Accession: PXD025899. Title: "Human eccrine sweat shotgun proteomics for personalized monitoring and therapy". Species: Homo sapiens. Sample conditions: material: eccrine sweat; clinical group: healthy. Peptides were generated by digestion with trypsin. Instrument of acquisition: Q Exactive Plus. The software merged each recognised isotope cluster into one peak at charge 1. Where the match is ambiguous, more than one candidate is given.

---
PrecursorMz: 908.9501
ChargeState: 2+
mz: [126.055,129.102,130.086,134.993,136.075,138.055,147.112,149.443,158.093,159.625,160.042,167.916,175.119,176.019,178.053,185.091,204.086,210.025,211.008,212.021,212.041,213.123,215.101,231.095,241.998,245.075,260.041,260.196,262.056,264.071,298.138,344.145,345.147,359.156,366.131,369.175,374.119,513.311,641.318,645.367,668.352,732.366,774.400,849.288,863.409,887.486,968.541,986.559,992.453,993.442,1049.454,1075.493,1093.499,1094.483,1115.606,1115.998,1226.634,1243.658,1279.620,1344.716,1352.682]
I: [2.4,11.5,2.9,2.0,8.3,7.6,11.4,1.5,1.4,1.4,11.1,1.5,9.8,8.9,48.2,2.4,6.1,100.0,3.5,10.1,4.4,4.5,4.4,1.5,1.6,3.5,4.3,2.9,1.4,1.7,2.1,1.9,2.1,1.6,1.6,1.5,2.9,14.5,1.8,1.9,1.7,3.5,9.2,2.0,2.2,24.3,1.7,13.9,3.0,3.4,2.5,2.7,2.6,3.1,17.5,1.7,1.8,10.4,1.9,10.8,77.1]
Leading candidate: VDEETQEVLENLKDR 99%
PTMs: none
Precursor mass error: +0.3 ppm
Matched intensity: 25%
Bond coverage: 10 of 14
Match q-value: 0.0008
Measured neutral mass: 1815.886 Da
Peak assignments: 158.093 y1-NH3 | 175.119 y1 | 215.101 b2 | 344.145 b3 | 359.156 internal-ETQ | 374.119 internal-DEE | 513.311 y4-H2O | 645.367 y5 | 774.400 y6 | 887.486 y7 | 968.541 y8-H2O | 986.559 y8 | 1115.606 y9 | 1226.634 y10-NH3 | 1243.658 y10 | 1344.716 y11